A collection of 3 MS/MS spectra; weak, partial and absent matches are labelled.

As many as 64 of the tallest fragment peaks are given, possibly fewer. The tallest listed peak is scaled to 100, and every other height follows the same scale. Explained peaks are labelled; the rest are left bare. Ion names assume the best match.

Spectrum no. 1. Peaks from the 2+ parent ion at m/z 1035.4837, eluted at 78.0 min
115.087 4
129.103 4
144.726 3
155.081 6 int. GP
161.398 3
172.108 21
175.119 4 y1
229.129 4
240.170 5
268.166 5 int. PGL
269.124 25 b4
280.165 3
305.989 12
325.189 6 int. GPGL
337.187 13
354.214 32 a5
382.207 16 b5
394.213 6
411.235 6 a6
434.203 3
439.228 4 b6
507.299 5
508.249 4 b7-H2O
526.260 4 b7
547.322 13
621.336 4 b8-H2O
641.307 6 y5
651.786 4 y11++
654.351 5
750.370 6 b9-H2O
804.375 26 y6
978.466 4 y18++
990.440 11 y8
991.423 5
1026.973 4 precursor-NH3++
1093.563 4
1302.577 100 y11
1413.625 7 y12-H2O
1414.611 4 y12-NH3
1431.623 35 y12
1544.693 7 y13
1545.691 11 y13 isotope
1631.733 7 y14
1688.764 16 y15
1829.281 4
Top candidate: GGPGLGSIQ[Deamidated]PSQADYFMSTR
Estimated confidence: very high
Alternative assignments: nothing close

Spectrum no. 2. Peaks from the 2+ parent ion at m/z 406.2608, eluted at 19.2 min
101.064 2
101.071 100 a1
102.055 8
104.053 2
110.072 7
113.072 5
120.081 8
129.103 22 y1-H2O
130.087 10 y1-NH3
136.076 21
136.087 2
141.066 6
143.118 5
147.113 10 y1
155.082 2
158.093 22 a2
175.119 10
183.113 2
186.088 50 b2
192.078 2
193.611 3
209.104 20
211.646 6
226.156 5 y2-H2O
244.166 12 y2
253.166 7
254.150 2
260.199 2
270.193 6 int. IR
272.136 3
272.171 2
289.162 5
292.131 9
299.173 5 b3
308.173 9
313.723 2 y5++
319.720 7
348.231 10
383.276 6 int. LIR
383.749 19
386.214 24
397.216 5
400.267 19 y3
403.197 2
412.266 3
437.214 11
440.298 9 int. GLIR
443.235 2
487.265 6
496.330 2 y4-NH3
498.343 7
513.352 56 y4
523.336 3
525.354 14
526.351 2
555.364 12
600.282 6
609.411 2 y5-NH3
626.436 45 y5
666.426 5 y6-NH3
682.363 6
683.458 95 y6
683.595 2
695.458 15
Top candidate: [Carbamidomethyl]-AGLIRPK
Estimated confidence: moderate
Alternative assignments: nothing close

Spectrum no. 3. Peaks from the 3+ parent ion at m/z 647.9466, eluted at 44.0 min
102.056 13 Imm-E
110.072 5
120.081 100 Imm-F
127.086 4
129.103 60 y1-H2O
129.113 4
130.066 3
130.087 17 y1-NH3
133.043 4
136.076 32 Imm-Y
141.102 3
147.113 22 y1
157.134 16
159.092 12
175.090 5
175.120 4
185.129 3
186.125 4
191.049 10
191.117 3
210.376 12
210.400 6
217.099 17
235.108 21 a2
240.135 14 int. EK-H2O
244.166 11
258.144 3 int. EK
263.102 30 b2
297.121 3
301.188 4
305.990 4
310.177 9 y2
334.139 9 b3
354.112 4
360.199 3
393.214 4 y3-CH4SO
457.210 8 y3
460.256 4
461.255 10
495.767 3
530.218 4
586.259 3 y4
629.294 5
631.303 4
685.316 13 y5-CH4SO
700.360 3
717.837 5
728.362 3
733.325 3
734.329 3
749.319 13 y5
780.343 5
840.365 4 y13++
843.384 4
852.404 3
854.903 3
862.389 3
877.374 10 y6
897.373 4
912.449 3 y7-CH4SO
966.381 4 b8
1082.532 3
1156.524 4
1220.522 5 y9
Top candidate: FDAMEKN[Deamidated]EVQYEM[Oxidation]YK
Estimated confidence: high
Alternative assignments: nothing close

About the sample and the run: Sample source (organism): Clostridioides difficile 630. Conditions of this sample: strain: 630; material: spores; extract: total spore proteins, urea 8 M. Enzyme used for proteolysis: trypsin. Recorded with HCD fragmentation (instrument: Q Exactive HF).